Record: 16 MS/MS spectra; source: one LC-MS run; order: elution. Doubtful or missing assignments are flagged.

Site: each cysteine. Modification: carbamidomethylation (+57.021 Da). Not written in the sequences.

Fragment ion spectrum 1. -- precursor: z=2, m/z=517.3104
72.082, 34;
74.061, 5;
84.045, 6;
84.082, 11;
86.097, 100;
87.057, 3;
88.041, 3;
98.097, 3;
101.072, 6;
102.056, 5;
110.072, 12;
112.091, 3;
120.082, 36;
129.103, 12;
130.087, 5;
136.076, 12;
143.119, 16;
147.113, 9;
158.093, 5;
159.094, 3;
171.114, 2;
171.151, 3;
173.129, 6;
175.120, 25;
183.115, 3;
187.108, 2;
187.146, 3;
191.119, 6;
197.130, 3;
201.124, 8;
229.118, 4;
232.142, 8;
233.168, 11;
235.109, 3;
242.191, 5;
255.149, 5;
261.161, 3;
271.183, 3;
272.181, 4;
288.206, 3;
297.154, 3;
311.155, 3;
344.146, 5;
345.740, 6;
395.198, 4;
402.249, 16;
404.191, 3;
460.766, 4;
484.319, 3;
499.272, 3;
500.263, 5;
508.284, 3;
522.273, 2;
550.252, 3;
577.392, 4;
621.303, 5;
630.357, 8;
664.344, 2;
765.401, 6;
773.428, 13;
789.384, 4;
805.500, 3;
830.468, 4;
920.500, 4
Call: LDDLFLK[Methyl]R
Chance of being right: 0.60
Neutral mass: 1032.606 Da
Peak labels: 86.097 = immonium L/I, 88.041 = immonium D, 120.082 = immonium F, 158.093 = y1-NH3, 175.120 = y1, 201.124 = a2, 229.118 = b2, 344.146 = b3, 345.740 = y5(2+), 460.766 = y7(2+), 577.392 = y4, 805.500 = y6

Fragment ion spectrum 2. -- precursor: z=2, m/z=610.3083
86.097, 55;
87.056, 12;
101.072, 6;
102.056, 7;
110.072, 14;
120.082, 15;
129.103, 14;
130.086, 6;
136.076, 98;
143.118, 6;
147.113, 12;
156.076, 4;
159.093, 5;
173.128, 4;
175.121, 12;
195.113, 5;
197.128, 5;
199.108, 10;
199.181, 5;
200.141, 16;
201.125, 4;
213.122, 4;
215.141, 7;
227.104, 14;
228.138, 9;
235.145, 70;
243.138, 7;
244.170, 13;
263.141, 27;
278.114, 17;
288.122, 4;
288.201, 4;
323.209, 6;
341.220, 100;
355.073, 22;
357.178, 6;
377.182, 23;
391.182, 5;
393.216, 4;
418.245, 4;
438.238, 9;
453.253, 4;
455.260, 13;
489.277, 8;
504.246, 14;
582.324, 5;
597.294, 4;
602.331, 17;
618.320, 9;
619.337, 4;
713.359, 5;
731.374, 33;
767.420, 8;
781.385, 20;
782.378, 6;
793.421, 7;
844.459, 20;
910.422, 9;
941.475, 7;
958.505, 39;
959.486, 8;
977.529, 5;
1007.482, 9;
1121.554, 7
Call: [Formyl]-LAPEYEAAATR
Chance of being right: 0.70
Neutral mass: 1218.602 Da
Peak labels: 86.097 = immonium L/I, 102.056 = immonium E, 136.076 = immonium Y, 175.121 = y1, 195.113 = b2-H2O, 213.122 = b2, 418.245 = y4, 489.277 = y5, 504.246 = y9(2+), 618.320 = y6, 781.385 = y7, 910.422 = y8, 1007.482 = y9

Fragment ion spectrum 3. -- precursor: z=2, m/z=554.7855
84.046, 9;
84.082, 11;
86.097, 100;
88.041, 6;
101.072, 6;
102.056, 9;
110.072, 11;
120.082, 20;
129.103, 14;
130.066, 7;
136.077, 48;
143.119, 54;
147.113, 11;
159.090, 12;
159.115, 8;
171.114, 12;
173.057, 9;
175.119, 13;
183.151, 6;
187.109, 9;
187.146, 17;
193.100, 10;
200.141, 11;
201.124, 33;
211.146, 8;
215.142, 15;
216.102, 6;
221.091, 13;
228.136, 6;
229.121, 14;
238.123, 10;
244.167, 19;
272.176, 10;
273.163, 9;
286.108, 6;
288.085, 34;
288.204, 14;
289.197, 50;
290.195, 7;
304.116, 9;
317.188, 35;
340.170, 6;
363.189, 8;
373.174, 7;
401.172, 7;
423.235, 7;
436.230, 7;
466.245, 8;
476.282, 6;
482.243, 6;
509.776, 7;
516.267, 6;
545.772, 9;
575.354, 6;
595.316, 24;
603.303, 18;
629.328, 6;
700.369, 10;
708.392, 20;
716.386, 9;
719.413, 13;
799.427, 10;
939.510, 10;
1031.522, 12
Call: DGDILGK[Methyl]YVD
Chance of being right: 0.25
Competing matches: DGDILGKYVD[Methyl] - 0.15
Neutral mass: 1107.556 Da
Peak labels (top candidate): 86.097 = immonium L/I, 88.041 = a1, 136.077 = immonium Y, 173.057 = b2, 288.085 = b3, 373.174 = a4, 401.172 = b4, 545.772 = p-H2O(2+), 595.316 = y5, 708.392 = y6

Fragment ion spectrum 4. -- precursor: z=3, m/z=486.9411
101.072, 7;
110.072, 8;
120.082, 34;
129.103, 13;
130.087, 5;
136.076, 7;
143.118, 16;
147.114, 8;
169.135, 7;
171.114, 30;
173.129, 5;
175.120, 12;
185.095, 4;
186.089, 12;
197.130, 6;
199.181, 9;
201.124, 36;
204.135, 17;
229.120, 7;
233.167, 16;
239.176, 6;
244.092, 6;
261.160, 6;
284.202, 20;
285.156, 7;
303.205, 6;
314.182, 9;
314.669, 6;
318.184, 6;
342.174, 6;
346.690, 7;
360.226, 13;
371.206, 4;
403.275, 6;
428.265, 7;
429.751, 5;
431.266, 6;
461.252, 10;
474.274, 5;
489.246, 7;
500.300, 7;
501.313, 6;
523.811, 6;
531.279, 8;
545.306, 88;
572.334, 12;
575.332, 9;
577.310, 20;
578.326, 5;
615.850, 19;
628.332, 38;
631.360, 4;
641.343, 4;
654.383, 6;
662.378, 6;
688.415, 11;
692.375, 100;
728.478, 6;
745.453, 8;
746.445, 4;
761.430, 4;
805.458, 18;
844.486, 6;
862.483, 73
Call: DISPVLK[Methyl]DPASFR
Chance of being right: 0.55
Competing matches: DISPVLKD[Methyl]PASFR - 0.15
Neutral mass: 1457.801 Da
Peak labels (top candidate): 120.082 = immonium F, 175.120 = y1, 201.124 = a2, 229.120 = b2, 474.274 = y8(2+), 523.811 = y9(2+), 572.334 = y10(2+), 577.310 = y5, 615.850 = y11(2+)

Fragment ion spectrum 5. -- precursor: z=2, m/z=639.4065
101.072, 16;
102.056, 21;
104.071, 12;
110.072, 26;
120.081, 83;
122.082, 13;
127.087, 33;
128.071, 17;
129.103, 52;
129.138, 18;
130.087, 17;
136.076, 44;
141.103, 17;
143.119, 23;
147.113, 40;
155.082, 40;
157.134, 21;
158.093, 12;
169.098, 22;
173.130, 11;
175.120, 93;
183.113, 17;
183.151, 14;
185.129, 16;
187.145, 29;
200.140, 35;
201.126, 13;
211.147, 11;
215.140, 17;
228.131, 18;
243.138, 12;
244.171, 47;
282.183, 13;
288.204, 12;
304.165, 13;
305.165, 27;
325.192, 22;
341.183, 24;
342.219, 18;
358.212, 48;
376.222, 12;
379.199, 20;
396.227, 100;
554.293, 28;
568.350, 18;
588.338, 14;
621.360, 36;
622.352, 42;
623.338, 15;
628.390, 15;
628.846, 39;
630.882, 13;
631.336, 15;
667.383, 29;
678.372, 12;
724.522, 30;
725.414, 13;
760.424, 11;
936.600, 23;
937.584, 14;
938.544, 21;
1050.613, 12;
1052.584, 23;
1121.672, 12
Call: K[Dimethyl]ANPDLPILIR
Chance of being right: 0.60
Competing matches: [Dimethyl]-KANPDLPILIR - 0.25
Neutral mass: 1276.798 Da
Peak labels (top candidate): 129.138 = a1, 158.093 = y1-NH3, 175.120 = y1, 211.147 = b2-NH3, 288.204 = y2, 325.192 = b3-NH3, 342.219 = b3, 554.293 = b5, 630.882 = p-NH3(2+), 667.383 = b6, 724.522 = y6, 936.600 = y8, 1050.613 = y9, 1121.672 = y10

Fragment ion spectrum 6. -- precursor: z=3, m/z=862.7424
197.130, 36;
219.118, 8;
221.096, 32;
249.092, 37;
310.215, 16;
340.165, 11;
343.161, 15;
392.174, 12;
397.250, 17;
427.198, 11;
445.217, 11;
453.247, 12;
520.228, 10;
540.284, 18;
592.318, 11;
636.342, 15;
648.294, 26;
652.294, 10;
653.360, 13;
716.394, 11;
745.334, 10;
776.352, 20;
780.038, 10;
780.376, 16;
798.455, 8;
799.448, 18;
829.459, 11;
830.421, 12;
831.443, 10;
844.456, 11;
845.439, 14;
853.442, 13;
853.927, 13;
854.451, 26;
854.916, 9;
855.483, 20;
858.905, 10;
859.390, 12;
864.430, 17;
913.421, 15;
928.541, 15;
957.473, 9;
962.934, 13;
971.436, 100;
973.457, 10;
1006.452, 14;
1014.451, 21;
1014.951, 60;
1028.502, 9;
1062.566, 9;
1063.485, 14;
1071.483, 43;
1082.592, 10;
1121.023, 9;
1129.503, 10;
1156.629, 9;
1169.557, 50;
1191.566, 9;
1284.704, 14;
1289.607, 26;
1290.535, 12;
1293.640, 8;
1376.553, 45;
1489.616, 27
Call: M[Oxidation]TPVLSPQNLLSCDTHQQQGCR
Chance of being right: 0.99
Precursor mass error: +10.4 ppm; Bonds covered: 14 of 21; Neutral mass: 2585.205 Da; Order not shown by the fragments: M1-T2, P7-L10, S12-C13, G20-R22
Peak labels: 197.130 = int(PV), 221.096 = a2, 249.092 = b2, 310.215 = int(PVL), 340.165 = int(PQN), 392.174 = y3, 427.198 = b4-H2O, 445.217 = b4, 453.247 = int(PQNL), 520.228 = y4, 540.284 = b5-H2O, 648.294 = y5, 653.360 = int(PQNLLS), 776.352 = y6, 780.038 = y20(3+), 780.376 = y20(3+)+i, 913.421 = y7, 962.934 = y16-NH3(2+), 971.436 = y16(2+), 1006.452 = y17-NH3(2+), 1014.451 = y8, 1014.951 = y17(2+), 1071.483 = y18(2+), 1121.023 = y19(2+), 1129.503 = y9, 1169.557 = y20(2+), 1376.553 = y11, 1489.616 = y12

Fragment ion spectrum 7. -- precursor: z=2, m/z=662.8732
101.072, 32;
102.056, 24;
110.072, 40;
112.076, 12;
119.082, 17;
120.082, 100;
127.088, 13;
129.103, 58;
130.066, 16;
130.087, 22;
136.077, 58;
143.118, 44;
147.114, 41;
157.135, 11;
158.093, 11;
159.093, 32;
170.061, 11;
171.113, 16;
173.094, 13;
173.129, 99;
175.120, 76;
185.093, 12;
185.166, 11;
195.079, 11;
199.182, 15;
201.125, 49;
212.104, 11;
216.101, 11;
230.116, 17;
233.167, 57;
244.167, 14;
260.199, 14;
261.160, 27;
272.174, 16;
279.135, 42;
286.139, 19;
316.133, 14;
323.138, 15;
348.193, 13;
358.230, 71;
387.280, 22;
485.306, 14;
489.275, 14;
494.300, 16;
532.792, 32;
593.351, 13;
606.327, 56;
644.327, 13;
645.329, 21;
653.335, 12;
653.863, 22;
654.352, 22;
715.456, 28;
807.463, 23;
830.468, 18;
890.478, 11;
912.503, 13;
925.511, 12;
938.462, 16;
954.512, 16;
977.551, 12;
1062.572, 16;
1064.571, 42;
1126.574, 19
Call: IFSFDGK[Dimethyl]DVLR
Chance of being right: 0.85
Precursor mass error: +9.9 ppm; Bonds covered: 7 of 10; Neutral mass: 1323.732 Da; Order not shown by the fragments: G6-D8, V9-L10
Peak labels: 120.082 = immonium F, 158.093 = y1-NH3, 175.120 = y1, 233.167 = a2, 261.160 = b2, 348.193 = b3, 358.230 = y6(2+), 489.275 = y8(2+), 532.792 = y9(2+), 606.327 = y10(2+), 653.863 = p-H2O(2+), 654.352 = p-NH3(2+), 715.456 = y6, 830.468 = y7, 938.462 = b8, 977.551 = y8, 1064.571 = y9

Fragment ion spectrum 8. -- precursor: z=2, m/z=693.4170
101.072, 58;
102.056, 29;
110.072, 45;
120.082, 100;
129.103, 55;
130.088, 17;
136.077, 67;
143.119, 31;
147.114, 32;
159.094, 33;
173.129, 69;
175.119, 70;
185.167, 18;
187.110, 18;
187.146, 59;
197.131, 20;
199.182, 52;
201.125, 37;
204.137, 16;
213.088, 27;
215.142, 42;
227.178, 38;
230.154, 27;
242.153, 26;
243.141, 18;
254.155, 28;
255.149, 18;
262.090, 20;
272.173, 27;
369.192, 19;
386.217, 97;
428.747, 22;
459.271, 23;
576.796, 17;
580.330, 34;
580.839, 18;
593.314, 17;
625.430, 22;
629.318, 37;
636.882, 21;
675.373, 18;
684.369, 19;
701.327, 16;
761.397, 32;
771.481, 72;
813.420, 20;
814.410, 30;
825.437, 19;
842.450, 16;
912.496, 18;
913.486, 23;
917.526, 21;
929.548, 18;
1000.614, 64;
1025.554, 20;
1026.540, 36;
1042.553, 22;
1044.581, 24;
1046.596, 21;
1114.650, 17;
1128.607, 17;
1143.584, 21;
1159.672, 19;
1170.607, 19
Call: LLIEK[Dimethyl]FIDNPR
Chance of being right: 0.90
Precursor mass error: +8.4 ppm; Bonds covered: 7 of 10; Neutral mass: 1384.819 Da; Order not shown by the fragments: I3-E4, F6-D8
Peak labels: 102.056 = immonium E, 120.082 = immonium F, 175.119 = y1, 199.182 = a2, 227.178 = b2, 255.149 = y2-NH3, 272.173 = y2, 369.192 = y3-NH3, 386.217 = y3, 459.271 = y7(2+), 580.330 = y9(2+), 625.430 = b5, 636.882 = y10(2+), 761.397 = y6, 917.526 = y7, 1000.614 = b8, 1114.650 = b9

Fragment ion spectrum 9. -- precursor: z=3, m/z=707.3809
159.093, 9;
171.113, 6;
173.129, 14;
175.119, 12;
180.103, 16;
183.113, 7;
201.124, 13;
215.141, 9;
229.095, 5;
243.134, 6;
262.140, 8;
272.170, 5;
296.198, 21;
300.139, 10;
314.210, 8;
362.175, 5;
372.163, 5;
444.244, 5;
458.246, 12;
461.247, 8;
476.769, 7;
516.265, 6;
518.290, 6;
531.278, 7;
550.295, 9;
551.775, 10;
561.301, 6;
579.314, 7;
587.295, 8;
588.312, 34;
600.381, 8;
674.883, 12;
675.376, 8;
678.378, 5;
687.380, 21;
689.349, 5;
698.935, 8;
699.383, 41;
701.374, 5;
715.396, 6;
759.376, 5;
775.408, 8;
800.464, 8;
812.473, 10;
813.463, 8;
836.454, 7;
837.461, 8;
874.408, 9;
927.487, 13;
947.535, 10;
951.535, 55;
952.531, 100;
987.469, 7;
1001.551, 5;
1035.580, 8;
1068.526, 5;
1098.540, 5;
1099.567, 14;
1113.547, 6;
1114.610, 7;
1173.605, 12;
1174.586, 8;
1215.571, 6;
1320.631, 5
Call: K[Methyl]LLEM[Oxidation]EEQAAFLVGSATPR
Chance of being right: 0.20
Competing matches: KLLE[Methyl]M[Oxidation]EEQAAFLVGSATPR - 0.05; KLLEM[Oxidation]E[Methyl]EQAAFLVGSATPR - 0.05; KLLEM[Oxidation]EE[Methyl]QAAFLVGSATPR - 0.05
Neutral mass: 2119.121 Da
Peak labels (top candidate): 175.119 = y1, 272.170 = y2, 516.265 = b8(2+), 551.775 = b9(2+), 587.295 = b10(2+), 588.312 = y6, 687.380 = y7, 701.374 = p-H2O(3+), 800.464 = y8, 947.535 = y9, 1001.551 = y10-NH3

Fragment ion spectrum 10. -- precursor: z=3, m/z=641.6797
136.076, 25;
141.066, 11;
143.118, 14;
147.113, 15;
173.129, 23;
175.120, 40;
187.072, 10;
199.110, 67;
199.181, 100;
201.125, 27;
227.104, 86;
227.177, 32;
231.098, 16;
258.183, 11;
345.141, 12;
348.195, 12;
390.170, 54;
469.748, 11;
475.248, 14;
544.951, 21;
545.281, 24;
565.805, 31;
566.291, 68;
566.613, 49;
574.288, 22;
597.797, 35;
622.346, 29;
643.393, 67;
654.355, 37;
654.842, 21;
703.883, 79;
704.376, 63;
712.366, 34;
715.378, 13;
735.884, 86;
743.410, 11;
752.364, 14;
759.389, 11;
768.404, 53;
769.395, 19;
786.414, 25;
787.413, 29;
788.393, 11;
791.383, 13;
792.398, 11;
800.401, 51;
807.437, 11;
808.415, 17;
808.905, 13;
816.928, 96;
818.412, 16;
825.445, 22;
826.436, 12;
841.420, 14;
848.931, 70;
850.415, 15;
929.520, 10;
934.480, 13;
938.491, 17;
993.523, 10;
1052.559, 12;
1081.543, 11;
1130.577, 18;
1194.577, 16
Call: ILPEYLSNWTM[Oxidation]EK[Dimethyl]VR
Chance of being right: 0.85
Precursor mass error: +10.4 ppm; Bonds covered: 8 of 14; Neutral mass: 1922.017 Da; Order not shown by the fragments: S7-N8, T10-V14
Peak labels: 136.076 = immonium Y, 175.120 = y1, 199.181 = a2, 227.177 = b2, 390.170 = int(PEY), 545.281 = y8-H2O(2+), 565.805 = y9-CH4SO(2+), 597.797 = y9(2+), 622.346 = y10-CH4SO(2+), 654.355 = y10(2+), 703.883 = y11-CH4SO(2+), 735.884 = y11(2+), 768.404 = y12-CH4SO(2+), 791.383 = y12-H2O(2+), 800.401 = y12(2+), 807.437 = y6, 816.928 = y13-CH4SO(2+), 848.931 = y13(2+), 929.520 = y7-CH4SO, 993.523 = y7, 1194.577 = y9

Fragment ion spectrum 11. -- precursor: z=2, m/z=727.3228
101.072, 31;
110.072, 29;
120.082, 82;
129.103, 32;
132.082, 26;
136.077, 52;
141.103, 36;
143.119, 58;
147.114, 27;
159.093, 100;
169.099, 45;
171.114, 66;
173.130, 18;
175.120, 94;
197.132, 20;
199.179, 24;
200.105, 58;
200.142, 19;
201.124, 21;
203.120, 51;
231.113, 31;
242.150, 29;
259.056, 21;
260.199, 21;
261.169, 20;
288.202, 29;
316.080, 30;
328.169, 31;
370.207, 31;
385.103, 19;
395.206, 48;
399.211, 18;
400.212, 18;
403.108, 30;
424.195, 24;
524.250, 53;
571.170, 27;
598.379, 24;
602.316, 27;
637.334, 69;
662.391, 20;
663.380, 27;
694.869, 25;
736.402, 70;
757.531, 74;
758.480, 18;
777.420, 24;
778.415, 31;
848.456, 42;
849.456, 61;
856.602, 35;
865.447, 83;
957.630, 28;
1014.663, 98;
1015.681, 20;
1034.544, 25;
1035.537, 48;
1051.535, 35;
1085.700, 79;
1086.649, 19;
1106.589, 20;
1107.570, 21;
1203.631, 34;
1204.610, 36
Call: [Formyl]-DDGSWEVIEGYR
Chance of being right: 0.85
Precursor mass error: +10.5 ppm; Bonds covered: 9 of 11; Neutral mass: 1452.631 Da; Order not shown by the fragments: D1-D2, G10-Y11
Peak labels: 136.077 = immonium Y, 159.093 = immonium W, 175.120 = y1, 259.056 = b2, 316.080 = b3, 385.103 = b4-H2O, 395.206 = y3, 403.108 = b4, 524.250 = y4, 637.334 = y5, 736.402 = y6, 865.447 = y7, 1051.535 = y8

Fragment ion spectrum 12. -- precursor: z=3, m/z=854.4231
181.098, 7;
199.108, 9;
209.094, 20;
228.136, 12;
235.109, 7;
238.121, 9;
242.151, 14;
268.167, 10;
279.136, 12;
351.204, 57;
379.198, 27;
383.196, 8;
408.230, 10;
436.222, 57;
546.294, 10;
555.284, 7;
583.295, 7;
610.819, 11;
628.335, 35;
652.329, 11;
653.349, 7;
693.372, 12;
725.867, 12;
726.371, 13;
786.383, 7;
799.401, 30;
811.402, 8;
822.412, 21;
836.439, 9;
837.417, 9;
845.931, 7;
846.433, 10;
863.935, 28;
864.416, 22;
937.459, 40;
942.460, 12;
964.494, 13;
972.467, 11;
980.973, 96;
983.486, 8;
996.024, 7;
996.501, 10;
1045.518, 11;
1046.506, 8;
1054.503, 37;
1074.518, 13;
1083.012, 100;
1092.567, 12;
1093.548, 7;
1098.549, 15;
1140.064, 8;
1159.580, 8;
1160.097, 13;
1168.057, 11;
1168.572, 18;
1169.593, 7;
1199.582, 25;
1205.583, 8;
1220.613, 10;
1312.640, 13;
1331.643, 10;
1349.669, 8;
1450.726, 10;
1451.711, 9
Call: EPGLGFSFEFTEQQK[Methyl]EFQATAR
Chance of being right: 0.85
Precursor mass error: +9.4 ppm; Bonds covered: 15 of 21; Neutral mass: 2560.247 Da; Order not shown by the fragments: G3-L4, Q14-K15, Q18-R22
Peak labels: 199.108 = a2, 209.094 = b2-H2O, 228.136 = int(GLG), 235.109 = int(FS), 268.167 = int(PGL), 379.198 = b4-H2O, 436.222 = b5-H2O, 546.294 = y5, 583.295 = b6-H2O, 610.819 = y10(2+), 693.372 = y6, 725.867 = y12(2+), 726.371 = y12(2+)+i, 799.401 = y13(2+), 811.402 = y21(3+), 822.412 = y7, 863.935 = y14(2+), 937.459 = y15(2+), 972.467 = y16-NH3(2+), 980.973 = y16(2+), 1045.518 = y17-H2O(2+), 1054.503 = y17(2+), 1074.518 = y18-NH3(2+), 1083.012 = y18(2+), 1092.567 = y9, 1159.580 = y20-NH3(2+), 1168.057 = y20(2+), 1349.669 = y11, 1450.726 = y12

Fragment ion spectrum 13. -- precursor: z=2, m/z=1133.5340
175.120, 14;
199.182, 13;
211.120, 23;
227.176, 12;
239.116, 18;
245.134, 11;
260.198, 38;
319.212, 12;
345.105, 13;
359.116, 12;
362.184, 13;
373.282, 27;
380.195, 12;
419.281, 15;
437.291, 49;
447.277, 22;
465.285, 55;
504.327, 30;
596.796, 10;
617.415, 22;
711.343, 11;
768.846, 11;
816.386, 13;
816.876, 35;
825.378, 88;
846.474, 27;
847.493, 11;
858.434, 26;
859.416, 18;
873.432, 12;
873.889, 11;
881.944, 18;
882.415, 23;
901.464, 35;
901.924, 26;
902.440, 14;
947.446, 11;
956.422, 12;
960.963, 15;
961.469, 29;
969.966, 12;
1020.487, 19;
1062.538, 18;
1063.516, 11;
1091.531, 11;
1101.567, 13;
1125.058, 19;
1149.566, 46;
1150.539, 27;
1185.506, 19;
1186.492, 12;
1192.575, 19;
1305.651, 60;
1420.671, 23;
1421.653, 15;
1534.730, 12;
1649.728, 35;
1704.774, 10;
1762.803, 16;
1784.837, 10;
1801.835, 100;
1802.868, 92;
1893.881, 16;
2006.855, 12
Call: [Formyl]-SGADLNM[Oxidation]DIGVSGFGPETAIDR
Chance of being right: 0.30
Neutral mass: 2265.053 Da
Peak labels: 175.120 = y1, 359.116 = b4, 858.434 = y8, 1062.538 = y10, 1149.566 = y11, 1186.492 = b12-H2O, 1305.651 = y13

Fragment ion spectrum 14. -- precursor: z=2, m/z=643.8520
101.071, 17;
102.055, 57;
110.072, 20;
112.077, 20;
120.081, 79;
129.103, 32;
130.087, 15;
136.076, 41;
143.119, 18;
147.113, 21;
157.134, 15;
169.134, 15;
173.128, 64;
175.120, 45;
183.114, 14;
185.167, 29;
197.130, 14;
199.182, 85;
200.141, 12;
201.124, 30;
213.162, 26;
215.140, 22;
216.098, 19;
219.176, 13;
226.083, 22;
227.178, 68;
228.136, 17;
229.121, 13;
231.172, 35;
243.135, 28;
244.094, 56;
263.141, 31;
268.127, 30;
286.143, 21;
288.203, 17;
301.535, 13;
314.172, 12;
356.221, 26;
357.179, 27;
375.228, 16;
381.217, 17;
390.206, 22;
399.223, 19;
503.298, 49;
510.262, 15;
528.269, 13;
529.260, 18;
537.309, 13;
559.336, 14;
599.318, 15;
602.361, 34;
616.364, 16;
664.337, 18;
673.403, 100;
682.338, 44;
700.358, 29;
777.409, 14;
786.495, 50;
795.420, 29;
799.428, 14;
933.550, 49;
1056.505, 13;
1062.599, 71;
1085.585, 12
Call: EK[Formyl]LEATINELV
Chance of being right: 0.30
Competing matches: [Formyl]-EKLEATINELV - 0.10
Neutral mass: 1285.689 Da
Peak labels (top candidate): 102.055 = a1, 213.162 = y2-H2O, 231.172 = y2, 268.127 = b2-H2O, 286.143 = b2, 381.217 = b3-H2O, 399.223 = b3, 510.262 = b4-H2O, 528.269 = b4, 599.318 = b5, 682.338 = b6-H2O, 700.358 = b6, 795.420 = b7-H2O, 1056.505 = b9

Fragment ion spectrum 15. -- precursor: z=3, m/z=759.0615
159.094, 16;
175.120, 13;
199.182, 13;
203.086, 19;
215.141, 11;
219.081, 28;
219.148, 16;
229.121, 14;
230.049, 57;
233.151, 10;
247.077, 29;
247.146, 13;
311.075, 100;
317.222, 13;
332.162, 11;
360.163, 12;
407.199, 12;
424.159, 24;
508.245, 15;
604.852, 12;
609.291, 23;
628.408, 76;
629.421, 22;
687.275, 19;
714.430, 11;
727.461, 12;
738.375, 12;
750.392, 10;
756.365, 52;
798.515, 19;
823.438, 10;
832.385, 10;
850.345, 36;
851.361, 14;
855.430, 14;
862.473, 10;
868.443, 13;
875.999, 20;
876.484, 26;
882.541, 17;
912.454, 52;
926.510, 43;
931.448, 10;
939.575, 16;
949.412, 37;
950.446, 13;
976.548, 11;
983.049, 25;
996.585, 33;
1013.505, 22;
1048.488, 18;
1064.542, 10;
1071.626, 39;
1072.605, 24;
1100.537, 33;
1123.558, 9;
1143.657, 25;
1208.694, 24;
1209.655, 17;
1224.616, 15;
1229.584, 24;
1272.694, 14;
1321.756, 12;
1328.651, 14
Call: M[Oxidation]M[Dioxidation]ITSQDVLHSWAVPTLGLK
Chance of being right: 0.90
Precursor mass error: +10.5 ppm; Bonds covered: 8 of 19; Neutral mass: 2274.163 Da; Order not shown by the fragments: M1-M2, T4-V8, S11-W12, A13-V14, P15-L17, G18-K20
Peak labels: 159.094 = immonium W, 247.077 = b2-CH4SO, 311.075 = b2, 317.222 = y3, 360.163 = b3-CH4SO, 424.159 = b3, 604.852 = y11(2+), 628.408 = y6, 798.515 = y8, 926.510 = y17(2+), 983.049 = y18(2+), 1071.626 = y10, 1208.694 = y11, 1321.756 = y12

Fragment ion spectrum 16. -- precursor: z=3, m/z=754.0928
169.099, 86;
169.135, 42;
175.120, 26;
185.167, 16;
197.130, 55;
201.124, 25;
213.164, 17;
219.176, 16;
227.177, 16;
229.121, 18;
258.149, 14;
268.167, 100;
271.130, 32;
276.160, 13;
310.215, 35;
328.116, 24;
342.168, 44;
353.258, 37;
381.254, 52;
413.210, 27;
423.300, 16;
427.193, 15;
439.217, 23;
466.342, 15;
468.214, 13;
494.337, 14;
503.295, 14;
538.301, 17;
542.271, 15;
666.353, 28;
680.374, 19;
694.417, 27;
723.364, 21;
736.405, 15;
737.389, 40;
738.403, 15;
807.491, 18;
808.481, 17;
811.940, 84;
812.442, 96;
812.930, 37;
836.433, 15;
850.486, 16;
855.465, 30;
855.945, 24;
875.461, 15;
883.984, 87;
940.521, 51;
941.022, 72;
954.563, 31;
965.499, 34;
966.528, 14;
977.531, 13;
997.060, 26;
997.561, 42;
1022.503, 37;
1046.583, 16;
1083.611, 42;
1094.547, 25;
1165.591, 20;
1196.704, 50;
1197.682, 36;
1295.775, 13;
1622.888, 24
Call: APVILGSPDDVLEFLK[Dimethyl]VYEK
Chance of being right: 0.90
Precursor mass error: +7.2 ppm; Bonds covered: 16 of 19; Neutral mass: 2259.257 Da; Order not shown by the fragments: A1-P2, P8-D9, E19-K20
Peak labels: 169.099 = b2, 258.149 = y2-H2O, 268.167 = b3, 276.160 = y2, 310.215 = int(PVI), 328.116 = int(PDD), 353.258 = a4, 381.254 = b4, 423.300 = int(PVIL), 439.217 = y3, 466.342 = a5, 494.337 = b5, 538.301 = y4, 694.417 = y5, 807.491 = y6, 811.940 = y13(2+), 812.442 = y13(2+)+i, 850.486 = b9, 855.465 = y14(2+), 875.461 = y15-NH3(2+), 883.984 = y15(2+), 940.521 = y16(2+), 941.022 = y16(2+)+i, 954.563 = y7, 965.499 = b10, 997.060 = y17(2+), 997.561 = y17(2+)+i, 1046.583 = y18(2+), 1083.611 = y8, 1196.704 = y9, 1295.775 = y10, 1622.888 = y13

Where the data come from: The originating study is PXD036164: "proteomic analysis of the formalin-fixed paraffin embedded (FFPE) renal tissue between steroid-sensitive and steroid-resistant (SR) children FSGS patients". The sample comes from Homo sapiens. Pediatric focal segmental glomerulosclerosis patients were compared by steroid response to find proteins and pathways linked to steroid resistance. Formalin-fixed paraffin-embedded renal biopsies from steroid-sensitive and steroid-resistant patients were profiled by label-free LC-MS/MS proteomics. FFPE sections deparaffinized (xylene, ethanol series), lysed/reduced/alkylated at 99°C, trypsin digested, C18 desalted; EASY-nLC 1200 C18 75 min gradient on Q Exactive HF-X, DDA, HCD. Experimental condition: material: kidney biopsy, formalin-fixed paraffin-embedded; clinical group: focal segmental glomerulosclerosis (children). The proteins were cleaved with trypsin. How were the ions fragmented? By HCD.